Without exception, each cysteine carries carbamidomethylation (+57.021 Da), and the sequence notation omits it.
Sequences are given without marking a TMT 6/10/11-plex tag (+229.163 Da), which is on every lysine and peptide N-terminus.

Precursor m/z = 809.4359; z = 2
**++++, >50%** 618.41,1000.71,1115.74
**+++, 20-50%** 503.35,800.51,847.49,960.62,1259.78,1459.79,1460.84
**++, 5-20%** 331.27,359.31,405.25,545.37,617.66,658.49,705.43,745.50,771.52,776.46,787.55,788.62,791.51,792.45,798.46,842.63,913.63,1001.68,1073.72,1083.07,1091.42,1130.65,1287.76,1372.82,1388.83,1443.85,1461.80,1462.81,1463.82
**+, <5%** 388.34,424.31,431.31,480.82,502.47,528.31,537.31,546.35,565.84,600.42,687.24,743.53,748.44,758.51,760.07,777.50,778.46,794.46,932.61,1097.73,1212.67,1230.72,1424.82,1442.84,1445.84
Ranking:
1) TGDDSAALLGELAR | very high, 99%
Elemental formula: C65[13C]4H117N18[15N]O25 | Theoretical neutral mass: 1616.8573 Da | Precursor error: -0.0 ppm | Matched intensity: 72% | Backbone bonds with an ion: 13 of 13 | Organism: Homo sapiens | Observed mass: 1616.857 Da | Stretches of unproven order: none
Matched peaks: 331.27 (b1+) | 359.31 (y3+) | 388.34 (b2+) | 503.35 (b3+) | 528.31 (y5-NH3+) | 545.37 (y5+) | 546.35 (y5+ isotope) | 600.42 (b4-H2O+) | 618.41 (b4+) | 658.49 (y6+) | 705.43 (b5+) | 748.44 (a6+) | 758.51 (b6-H2O+) | 771.52 (y7+) | 776.46 (b6+) | 777.50 (b6+ isotope) | 800.51 (prec-H2O++) | 842.63 (y8+) | 847.49 (b7+) | 913.63 (y9+) | 932.61 (a8+) | 960.62 (b8+) | 1000.71 (y10+) | 1001.68 (y10+ isotope) | 1073.72 (b9+) | 1097.73 (y11-H2O+) | 1115.74 (y11+) | 1130.65 (b10+) | 1212.67 (y12-H2O+) | 1230.72 (y12+) | 1259.78 (b11+) | 1287.76 (y13+) | 1372.82 (b12+) | 1443.85 (b13+)

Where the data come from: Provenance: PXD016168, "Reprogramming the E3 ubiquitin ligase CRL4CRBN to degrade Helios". The sample originates from Homo sapiens. Recorded for this sample: run type: fraction series; strain: Jurkat; material: cells; health: T-cell acute lymphoblastic leukemia cell line; time: 4 hours; tmt channels: vehicle (DMSO) x3, ALV1 1 µM, ALV2 1 µM; fraction: 17. Proteolysis: trypsin. Acquisition: CID on Orbitrap Fusion Lumos. The fragment scans are low resolution (about ±0.5 m/z).